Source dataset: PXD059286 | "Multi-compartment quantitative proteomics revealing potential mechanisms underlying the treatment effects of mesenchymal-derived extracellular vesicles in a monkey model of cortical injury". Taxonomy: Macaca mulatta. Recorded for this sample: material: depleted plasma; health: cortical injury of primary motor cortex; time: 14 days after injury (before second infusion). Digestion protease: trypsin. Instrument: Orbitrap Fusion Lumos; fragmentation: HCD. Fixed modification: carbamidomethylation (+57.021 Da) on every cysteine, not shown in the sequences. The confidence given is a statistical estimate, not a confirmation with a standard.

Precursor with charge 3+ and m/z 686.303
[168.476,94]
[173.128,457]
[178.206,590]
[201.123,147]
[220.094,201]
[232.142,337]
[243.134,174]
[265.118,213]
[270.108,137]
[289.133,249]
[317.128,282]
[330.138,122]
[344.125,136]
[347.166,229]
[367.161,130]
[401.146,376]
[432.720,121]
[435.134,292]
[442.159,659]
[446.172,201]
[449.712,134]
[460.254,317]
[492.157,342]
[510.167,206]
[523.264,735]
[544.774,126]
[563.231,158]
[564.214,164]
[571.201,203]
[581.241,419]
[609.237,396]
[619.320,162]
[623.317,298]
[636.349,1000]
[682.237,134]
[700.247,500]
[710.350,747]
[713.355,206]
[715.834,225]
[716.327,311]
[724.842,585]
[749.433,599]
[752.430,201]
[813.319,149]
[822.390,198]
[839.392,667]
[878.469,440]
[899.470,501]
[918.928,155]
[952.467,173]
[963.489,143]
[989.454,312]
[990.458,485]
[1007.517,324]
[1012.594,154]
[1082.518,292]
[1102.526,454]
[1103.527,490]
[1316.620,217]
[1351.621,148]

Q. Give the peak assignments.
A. 220.094: y2; 367.161: y3; 523.264: y4; 636.349: y5; 749.433: y6; 878.469: y7; 1007.517: y8; 1351.621: y12; 724.842: y13^2; 510.167: b4; 609.237: b5; 619.320: y5-NH3; 715.834: y13-H2O^2; 716.327: y13-NH3^2; 435.134: b3-H2O; 492.157: b4-H2O; 265.118: a2; 581.241: a5; 270.108: PGD internal; 317.128: CGV internal; 442.159: PGDGD internal; 571.201: PGDGDE internal

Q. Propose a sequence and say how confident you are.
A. EYCGVPGDGDEELLRFSN 99%

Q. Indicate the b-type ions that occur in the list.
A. b4 and b5.